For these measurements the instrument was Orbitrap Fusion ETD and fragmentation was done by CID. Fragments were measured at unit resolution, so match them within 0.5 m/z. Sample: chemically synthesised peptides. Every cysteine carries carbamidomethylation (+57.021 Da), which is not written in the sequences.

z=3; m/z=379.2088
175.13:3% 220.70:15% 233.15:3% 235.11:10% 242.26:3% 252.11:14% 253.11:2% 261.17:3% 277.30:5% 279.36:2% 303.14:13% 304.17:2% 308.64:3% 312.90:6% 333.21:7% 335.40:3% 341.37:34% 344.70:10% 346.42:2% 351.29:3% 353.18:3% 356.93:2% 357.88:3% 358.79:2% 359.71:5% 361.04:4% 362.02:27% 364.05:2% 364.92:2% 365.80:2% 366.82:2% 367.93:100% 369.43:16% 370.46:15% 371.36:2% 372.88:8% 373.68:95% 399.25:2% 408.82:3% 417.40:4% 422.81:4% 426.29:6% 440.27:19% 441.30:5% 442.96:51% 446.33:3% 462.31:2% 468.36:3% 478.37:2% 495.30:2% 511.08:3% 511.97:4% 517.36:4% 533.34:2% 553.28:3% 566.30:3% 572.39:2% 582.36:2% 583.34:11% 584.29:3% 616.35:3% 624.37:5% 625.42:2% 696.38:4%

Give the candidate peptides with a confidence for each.
  NHFLAIHQR [firm]

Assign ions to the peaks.
175.13	y(1)
220.70	y(3)²⁺
235.11	b(2)-NH3
252.11	b(2)
277.30	y(4)²⁺
303.14	y(2)
341.37	y(8)³⁺
369.43	y(6)²⁺
399.25	b(3)
440.27	y(3)
441.30	y(3) isotope
442.96	y(7)²⁺
553.28	y(4)
583.34	b(5)
584.29	b(5) isotope
624.37	y(5)
625.42	y(5) isotope
696.38	b(6)

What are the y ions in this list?
y1, y2, y3, y4, y5, y6, y7 and y8.

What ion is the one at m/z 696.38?
The peak at m/z 696.38 is assigned to b(6), which represents the first 6 residues (NHFLAI), charge 1+.

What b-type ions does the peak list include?
b2, b3, b5 and b6.